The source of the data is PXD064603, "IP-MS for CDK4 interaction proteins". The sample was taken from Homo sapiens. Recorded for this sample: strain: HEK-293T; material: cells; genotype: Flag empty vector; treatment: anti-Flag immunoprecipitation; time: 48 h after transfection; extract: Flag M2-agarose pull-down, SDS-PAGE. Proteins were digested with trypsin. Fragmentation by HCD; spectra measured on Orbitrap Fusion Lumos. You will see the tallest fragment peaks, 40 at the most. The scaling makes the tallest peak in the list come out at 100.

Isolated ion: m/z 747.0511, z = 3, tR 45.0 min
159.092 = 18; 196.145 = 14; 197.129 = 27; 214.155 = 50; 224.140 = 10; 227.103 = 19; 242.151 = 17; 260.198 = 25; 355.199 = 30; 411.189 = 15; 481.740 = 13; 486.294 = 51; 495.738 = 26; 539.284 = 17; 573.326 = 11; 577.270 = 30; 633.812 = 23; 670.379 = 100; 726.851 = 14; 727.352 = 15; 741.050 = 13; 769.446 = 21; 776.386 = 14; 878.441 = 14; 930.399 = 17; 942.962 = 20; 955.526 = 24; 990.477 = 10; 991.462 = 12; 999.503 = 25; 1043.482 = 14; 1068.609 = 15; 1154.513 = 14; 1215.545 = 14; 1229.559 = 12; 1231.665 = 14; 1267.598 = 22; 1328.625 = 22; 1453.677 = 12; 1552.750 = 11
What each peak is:
260.198	y2
486.294	y4
573.326	y5
670.379	y6
769.446	y7
955.526	y8
1068.609	y9
1231.665	y10
878.441	y15++
942.962	y16++
999.503	y17++
242.151	b2
990.477	b17++
224.140	b2-H2O
495.738	b9-H2O++
1154.513	b10-NH3
577.270	b10-H2O++
1267.598	b11-NH3
633.812	b11-H2O++
1453.677	b12-NH3
726.851	b12-H2O++
1552.750	b13-NH3
776.386	b13-H2O++
214.155	a2
741.050	p-H2O+++
197.129	int VP
227.103	int PE
355.199	int PEK
411.189	int PSPE
539.284	int PSPEK
159.092	immonium W
727.352	b12-H2O++ isotope
Proposed peptide: QIIEDQSGHYIWVPSPEKL (confident)
Molecular formula: C103H155N25O31 | Error: -0.3 ppm | Intensity explained: 86% | Bond coverage: 11 of 18 | From protein: Disks large homolog 3 (DLG3, Q92796) | Residues: 799-817 | Order taken from the database: Q1-I2, D5-H9, P16-E17, K18-L19